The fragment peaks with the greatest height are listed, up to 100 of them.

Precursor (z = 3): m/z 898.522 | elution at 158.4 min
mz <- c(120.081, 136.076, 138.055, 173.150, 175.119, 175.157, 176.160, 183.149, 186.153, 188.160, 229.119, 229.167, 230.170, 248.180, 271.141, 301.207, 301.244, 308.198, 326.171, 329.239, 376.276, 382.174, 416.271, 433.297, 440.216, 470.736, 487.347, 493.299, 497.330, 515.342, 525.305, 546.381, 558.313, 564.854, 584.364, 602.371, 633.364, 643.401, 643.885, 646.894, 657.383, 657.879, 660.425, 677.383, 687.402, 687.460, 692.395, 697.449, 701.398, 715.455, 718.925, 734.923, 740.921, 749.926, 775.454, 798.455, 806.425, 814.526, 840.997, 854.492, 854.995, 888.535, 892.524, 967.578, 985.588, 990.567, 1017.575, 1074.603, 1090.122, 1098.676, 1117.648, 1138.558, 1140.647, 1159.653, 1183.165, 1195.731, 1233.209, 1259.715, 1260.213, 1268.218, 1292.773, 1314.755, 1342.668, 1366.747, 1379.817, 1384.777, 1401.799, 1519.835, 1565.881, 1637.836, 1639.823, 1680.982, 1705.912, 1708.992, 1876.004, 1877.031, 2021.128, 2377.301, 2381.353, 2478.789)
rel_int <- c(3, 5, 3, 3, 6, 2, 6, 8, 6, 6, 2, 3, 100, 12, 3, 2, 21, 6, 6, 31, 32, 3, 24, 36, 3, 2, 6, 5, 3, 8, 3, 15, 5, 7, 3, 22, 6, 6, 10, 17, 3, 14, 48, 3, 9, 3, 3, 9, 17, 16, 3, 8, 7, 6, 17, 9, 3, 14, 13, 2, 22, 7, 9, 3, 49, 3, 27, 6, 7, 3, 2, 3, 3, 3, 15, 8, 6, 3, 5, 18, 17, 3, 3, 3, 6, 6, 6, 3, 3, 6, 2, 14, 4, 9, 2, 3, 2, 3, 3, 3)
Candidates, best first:
- (+229.16)-VSVSIVGTRGESPPLPLDNLGK(+229.16), near certain
Mods: a TMT 6/10/11-plex tag on the N-terminus and a TMT 6/10/11-plex tag on K22
Elemental formula: C114[13C]8H207N29[15N]2O36
Backbone bonds with an ion: 18 of 21
Protein match: Polyunsaturated fatty acid lipoxygenase ALOX15B (ALOX15B, O15296)
Taxon: Homo sapiens
Measured neutral mass: 2692.544 Da
Identified fragments:
m/z 229.119: LD internal
m/z 230.170: tag ion
m/z 301.244: a1
m/z 308.198: PPL internal
m/z 326.171: PLD internal
m/z 329.239: b1
m/z 376.276: y1
m/z 416.271: b2
m/z 433.297: y2
m/z 440.216: PLDN internal
m/z 487.347: a3
m/z 493.299: y7^2
m/z 497.330: b3-18
m/z 515.342: b3
m/z 546.381: y3
m/z 564.854: b9^2
m/z 584.364: b4-18
m/z 602.371: b4
m/z 633.364: PPLPLD internal
m/z 643.401: y4-17
m/z 646.894: y10^2
m/z 657.879: b11^2
m/z 660.425: y4
m/z 687.460: a5
m/z 692.395: b12-18^2
m/z 697.449: b5-18
m/z 701.398: b12^2
m/z 715.455: b5
m/z 740.921: b13-18^2
m/z 749.926: b13^2
m/z 775.454: y5
m/z 798.455: b14^2
m/z 814.526: b6
m/z 854.995: b15^2
m/z 888.535: y6
m/z 892.524: prec-18^3
m/z 967.578: y7-18
m/z 985.588: y7
m/z 1017.575: b18^2
m/z 1074.603: b19^2
m/z 1090.122: y19^2
m/z 1098.676: y8
m/z 1159.653: b21^2
m/z 1183.165: y21^2
m/z 1195.731: y9
m/z 1292.773: y10
m/z 1314.755: b11
m/z 1379.817: y11
m/z 1384.777: b12-17
m/z 1401.799: b12
m/z 1565.881: y13
m/z 1680.982: a15
m/z 1708.992: b15

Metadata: Sample species: Homo sapiens. Digestion protease: trypsin. Acquired on Q Exactive with HCD.